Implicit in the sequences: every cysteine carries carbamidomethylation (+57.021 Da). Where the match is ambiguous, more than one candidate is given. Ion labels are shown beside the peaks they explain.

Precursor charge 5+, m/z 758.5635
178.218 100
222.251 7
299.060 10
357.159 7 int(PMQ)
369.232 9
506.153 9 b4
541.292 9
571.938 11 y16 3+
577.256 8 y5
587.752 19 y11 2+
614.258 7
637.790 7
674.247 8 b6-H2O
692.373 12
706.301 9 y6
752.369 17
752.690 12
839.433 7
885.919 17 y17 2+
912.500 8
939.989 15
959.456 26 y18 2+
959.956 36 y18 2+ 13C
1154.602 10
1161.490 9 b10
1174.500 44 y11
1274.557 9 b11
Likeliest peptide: CSEEVSPMQLIK(gg)QNIFGPSQKVPGGEQEDAESR
Reliability: high, 90%
Elemental formula: C158H254N46O58S2; Calculated mass: 3787.7782 Da; Precursor error: +0.8 ppm; Backbone bonds with an ion: 9 of 32; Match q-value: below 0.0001; Taxon: Homo sapiens; Stretches of unproven order: C1-E4, V5-L10, K12-I15, P18-V22, P23-Q27, D29-R33

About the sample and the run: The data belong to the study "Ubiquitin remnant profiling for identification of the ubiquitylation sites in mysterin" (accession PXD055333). The sample derives from Homo sapiens. Sample conditions: strain: HEK293T; material: cells; genotype: mysterin wild type overexpression; extract: K-ε-GG ubiquitin remnant peptide enrichment. The protease used was trypsin. The spectra come from Orbitrap Fusion Lumos, and fragmentation was by HCD.